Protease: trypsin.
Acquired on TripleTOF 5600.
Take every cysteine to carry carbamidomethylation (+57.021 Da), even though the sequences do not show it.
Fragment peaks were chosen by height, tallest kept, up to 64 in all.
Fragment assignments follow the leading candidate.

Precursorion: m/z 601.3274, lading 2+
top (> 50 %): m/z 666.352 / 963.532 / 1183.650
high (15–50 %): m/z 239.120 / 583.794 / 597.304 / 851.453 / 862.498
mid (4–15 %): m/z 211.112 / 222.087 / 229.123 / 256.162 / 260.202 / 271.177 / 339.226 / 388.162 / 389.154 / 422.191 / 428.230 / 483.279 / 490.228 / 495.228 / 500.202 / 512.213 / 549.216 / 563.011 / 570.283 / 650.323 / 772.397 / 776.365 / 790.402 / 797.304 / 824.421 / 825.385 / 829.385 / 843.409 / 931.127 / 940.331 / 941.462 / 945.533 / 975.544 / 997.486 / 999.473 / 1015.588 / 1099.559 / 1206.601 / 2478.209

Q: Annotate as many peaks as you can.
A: a2 (211.112) | b2 (239.120) | y2 (260.202) | b8 2+ (422.191) | b5 (512.213) | b7 (772.397) | b8-H2O (825.385) | b8 (843.409) | y8 (862.498) | y9-H2O (945.533) | y9 (963.532)

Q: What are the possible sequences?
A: THTGDLFAVIK
Confidence in the match: confident
Other possibilities: none found

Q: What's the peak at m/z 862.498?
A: The ion y8 gives the peak at m/z 862.498; it corresponds to the last 8 residues (GDLFAVIK), charge 1+.